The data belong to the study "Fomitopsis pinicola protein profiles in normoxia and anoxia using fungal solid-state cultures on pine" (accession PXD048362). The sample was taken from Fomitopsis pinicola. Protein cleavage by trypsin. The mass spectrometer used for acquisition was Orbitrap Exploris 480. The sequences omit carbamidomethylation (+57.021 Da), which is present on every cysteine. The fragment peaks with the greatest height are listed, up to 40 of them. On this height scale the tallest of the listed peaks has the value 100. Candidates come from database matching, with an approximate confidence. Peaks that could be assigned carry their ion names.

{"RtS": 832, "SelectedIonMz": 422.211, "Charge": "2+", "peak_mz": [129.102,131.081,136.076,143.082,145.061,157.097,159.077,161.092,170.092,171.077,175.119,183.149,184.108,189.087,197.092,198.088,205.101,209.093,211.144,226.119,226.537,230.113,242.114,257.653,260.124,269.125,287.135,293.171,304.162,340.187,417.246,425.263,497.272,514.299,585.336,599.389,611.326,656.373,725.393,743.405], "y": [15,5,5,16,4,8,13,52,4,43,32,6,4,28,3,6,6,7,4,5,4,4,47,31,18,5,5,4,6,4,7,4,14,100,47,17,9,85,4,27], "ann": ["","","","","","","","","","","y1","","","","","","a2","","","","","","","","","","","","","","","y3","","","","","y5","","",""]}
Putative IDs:
- TMADHLR: 85%
PTMs: none
Observed mass: 842.407 Da
Probable co-eluting peptide: TSAAPIER [z=2] - b2 189.087, b3 260.124, y2 304.162, y3 417.246, y4 514.299, y5 585.336, y6 656.373, y7 743.405